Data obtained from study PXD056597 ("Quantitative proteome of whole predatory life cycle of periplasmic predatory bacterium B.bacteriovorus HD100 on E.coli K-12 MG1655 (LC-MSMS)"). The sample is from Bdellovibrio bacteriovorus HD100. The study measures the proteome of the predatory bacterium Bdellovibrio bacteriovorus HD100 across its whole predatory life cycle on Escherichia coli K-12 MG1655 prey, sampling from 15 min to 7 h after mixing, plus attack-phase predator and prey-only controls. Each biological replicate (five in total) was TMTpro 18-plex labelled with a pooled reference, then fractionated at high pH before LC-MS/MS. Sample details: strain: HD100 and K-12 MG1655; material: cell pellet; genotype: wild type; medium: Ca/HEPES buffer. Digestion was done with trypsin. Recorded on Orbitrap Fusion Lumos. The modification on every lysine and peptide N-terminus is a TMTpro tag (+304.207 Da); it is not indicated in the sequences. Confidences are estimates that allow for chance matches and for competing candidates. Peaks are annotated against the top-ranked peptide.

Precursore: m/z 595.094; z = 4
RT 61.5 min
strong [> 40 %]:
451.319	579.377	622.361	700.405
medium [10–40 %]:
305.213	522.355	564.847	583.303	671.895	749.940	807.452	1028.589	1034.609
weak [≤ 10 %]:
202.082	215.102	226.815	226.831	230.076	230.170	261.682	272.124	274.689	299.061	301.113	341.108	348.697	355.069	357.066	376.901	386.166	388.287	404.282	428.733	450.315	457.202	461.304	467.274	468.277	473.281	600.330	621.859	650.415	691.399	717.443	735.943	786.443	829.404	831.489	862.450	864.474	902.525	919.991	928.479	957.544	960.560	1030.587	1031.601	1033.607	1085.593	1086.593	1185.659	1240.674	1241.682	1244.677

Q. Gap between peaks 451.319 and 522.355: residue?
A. The difference is 71.036, which corresponds to alanine (A), residue mass 71.037.

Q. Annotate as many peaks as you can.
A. 451.319 y1, 522.355 y2, 261.682 y2 2+, 579.377 y3, 650.415 y4, 468.277 b1, 583.303 b2, 564.847 b4 2+, 622.361 b5 2+, 671.895 b6 2+, 700.405 b7 2+, 749.940 b8 2+, 807.452 b9 2+, 864.474 b10 2+, 862.450 y6-NH3, 691.399 b7-H2O 2+, 919.991 b12-NH3 2+, 202.082 internal DN-CO, 215.102 internal DV, 230.076 internal DN, 272.124 internal DVG, 301.113 internal DNA, 386.166 internal GVDN, 305.213 tag ion

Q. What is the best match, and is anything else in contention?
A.
#1 YDIKDVGVDNAGAK (prob. 99%)

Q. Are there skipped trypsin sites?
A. 1 skipped, after K4.

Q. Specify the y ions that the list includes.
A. y1, y2, y3 and y4.

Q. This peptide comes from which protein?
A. Maltose/maltodextrin-binding periplasmic protein (malE, P0AEX9, Escherichia coli), residues 202 to 215.

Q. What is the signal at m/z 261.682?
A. The peak at m/z 261.682 is assigned to y2 2+, which represents the last 2 residues (AK), charge 2+.